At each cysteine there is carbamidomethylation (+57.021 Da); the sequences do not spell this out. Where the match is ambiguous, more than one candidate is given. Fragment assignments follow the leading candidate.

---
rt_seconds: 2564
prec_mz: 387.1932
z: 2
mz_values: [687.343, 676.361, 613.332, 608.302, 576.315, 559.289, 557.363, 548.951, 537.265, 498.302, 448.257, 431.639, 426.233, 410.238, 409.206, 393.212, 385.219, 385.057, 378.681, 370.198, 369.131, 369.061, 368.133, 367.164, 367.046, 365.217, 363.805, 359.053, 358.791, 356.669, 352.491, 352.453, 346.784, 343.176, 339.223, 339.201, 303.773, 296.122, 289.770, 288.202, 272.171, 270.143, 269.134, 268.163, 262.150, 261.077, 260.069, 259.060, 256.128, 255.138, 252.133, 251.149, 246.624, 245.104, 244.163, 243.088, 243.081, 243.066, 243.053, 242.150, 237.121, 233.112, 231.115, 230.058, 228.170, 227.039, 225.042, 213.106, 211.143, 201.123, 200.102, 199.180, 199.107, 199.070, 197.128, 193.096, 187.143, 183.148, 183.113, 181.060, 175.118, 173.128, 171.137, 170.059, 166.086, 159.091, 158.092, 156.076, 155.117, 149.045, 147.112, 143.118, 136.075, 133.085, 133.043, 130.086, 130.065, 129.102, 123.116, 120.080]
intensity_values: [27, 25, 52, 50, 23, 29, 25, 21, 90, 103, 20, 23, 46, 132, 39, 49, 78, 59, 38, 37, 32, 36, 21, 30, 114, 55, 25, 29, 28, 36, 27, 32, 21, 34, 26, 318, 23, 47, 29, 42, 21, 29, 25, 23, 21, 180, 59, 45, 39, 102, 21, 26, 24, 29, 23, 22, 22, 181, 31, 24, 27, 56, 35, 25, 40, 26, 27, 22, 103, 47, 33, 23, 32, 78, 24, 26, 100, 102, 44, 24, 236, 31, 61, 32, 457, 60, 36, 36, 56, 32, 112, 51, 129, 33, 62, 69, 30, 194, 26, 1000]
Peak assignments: none made
Top hit: no reliable match
Measured neutral mass: 772.372 Da

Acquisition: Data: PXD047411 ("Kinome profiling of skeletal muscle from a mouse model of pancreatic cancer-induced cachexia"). Sample origin: Mus musculus. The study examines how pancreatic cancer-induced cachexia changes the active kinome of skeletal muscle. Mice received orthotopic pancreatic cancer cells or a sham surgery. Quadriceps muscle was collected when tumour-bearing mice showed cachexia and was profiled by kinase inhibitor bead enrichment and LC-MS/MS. Cleaved with trypsin. Which instrument and fragmentation? Q Exactive HF and HCD.